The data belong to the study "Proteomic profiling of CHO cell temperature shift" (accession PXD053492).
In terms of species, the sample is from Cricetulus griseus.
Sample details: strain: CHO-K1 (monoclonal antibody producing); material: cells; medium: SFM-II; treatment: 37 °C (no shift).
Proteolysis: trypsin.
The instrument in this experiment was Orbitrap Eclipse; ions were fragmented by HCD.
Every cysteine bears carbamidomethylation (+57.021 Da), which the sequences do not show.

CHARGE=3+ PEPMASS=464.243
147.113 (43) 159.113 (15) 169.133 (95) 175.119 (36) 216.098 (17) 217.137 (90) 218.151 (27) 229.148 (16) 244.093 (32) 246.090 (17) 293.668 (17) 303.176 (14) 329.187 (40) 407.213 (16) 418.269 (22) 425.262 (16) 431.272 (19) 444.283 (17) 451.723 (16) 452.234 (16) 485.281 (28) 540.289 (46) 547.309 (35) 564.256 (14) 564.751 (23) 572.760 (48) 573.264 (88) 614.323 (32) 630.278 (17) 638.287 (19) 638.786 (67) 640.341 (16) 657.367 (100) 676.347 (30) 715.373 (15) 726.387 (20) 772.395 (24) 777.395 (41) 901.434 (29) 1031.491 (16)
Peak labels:
147.113 → y1
218.151 → y2
418.269 → y4
485.281 → b4
547.309 → y5
614.323 → b5
676.347 → y6
715.373 → b6
777.395 → y7
Sequences that fit: {"LRNTETEESLAK": "99%"}
Mods: none
Formula: C57H99N17O23
Monoisotopic mass: 1389.7100 Da
Share of listed intensity explained: 21%
Cleavages seen: 7 of 11
Precursor neutral mass: 1389.707 Da
Stretches of unproven order: L1-T4, S9-L10
Probable co-eluting peptide: IMNEEDPEKQR [z=3] - y1 175.119, y2 303.176, y3 431.272, y5 657.367, y6 772.395, y7 901.434